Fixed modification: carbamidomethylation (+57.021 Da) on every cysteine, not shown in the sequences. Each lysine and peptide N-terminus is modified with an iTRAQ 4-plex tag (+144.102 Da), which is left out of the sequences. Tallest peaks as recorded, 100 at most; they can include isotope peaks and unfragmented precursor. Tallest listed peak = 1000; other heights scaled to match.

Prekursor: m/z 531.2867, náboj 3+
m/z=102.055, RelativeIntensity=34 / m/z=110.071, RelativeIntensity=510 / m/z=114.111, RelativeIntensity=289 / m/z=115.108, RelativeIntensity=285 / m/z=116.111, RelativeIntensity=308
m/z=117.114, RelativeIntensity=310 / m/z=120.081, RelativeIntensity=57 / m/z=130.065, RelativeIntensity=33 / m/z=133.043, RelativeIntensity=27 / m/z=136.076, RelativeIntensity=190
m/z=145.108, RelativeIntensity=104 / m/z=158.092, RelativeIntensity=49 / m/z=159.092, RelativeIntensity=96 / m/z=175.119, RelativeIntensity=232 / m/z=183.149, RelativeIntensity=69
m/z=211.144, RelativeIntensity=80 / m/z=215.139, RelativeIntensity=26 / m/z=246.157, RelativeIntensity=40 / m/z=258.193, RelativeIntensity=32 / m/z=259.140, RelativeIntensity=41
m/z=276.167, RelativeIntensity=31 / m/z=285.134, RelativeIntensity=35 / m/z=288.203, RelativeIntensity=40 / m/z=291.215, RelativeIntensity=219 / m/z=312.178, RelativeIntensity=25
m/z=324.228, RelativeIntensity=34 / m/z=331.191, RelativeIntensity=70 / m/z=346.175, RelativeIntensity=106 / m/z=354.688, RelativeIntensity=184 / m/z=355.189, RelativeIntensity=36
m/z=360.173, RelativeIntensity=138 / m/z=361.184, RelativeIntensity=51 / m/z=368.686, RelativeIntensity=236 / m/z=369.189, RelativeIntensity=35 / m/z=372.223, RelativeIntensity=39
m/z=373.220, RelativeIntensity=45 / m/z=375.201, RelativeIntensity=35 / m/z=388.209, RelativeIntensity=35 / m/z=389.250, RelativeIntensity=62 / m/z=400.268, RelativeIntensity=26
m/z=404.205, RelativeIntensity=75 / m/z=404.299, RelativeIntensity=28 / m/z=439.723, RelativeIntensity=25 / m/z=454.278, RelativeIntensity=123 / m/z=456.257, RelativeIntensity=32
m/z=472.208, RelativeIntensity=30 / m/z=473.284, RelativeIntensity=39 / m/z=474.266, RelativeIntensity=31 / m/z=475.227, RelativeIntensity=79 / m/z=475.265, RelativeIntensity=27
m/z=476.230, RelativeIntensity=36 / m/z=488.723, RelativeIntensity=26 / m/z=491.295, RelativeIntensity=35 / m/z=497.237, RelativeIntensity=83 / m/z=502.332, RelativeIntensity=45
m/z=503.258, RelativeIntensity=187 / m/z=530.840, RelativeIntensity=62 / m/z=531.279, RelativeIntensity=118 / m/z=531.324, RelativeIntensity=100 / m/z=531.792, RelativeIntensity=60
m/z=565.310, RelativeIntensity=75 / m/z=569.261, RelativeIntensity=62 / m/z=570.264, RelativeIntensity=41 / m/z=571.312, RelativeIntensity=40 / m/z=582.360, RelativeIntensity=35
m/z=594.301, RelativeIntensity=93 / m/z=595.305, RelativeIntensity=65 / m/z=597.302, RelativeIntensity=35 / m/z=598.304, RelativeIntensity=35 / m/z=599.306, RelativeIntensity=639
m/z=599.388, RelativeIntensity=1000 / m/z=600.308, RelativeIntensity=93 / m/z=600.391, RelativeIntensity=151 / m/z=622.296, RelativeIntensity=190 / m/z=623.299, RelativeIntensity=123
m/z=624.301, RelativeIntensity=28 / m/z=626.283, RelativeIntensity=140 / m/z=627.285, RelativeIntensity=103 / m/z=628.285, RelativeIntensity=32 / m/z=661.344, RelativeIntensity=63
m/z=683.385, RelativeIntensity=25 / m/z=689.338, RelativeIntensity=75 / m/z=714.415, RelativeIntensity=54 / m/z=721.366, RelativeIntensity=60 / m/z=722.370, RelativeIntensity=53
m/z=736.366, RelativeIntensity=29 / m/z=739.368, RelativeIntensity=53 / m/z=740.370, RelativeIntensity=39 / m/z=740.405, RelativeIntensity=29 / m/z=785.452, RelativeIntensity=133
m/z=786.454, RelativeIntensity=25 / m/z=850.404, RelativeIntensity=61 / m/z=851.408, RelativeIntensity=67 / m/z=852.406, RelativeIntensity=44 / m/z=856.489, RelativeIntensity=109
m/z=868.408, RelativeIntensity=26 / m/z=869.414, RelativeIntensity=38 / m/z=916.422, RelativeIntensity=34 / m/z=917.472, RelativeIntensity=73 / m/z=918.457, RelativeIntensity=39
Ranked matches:
- WGPNHAADPIITR (99%)
Modifications: only the fixed ones; Calculated mass: 1590.8389 Da; Backbone bonds with an ion: 11 of 12; Taxon: Mus musculus; Neutral mass: 1590.838 Da; Residues whose order the peaks leave open: P3-N4
Ion assignments:
175.119 y1
276.167 y2
389.250 y3
502.332 y4
599.388 y5
714.415 y6
785.452 y7
856.489 y8
331.191 b1
388.209 b2
599.306 b4
736.366 b5
368.686 b5^2
404.205 b6^2
439.723 b7^2
497.237 b8^2
158.092 y1-NH3
259.140 y2-NH3
372.223 y3-NH3
582.360 y5-NH3
360.173 b5-NH3^2
488.723 b8-NH3^2
571.312 a4
183.149 int(PI-CO)
211.144 int(PI)
215.139 int(IT)
324.228 int(PII)
110.071 imm H
159.092 imm W
145.108 whole tag
114.111 reporter
115.108 reporter
116.111 reporter
117.114 reporter
369.189 b5^2+i
600.308 b4+i
600.391 y5+i
786.454 y7+i

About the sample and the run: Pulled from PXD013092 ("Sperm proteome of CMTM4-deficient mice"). Origin (species): Mus musculus. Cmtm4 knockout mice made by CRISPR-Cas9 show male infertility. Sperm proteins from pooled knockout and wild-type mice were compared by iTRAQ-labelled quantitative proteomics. Sample details: material: sperm; itraq mix: Cmtm4 knockout and wild type. Digestion protease: trypsin. What were the spectra measured on? Q Exactive.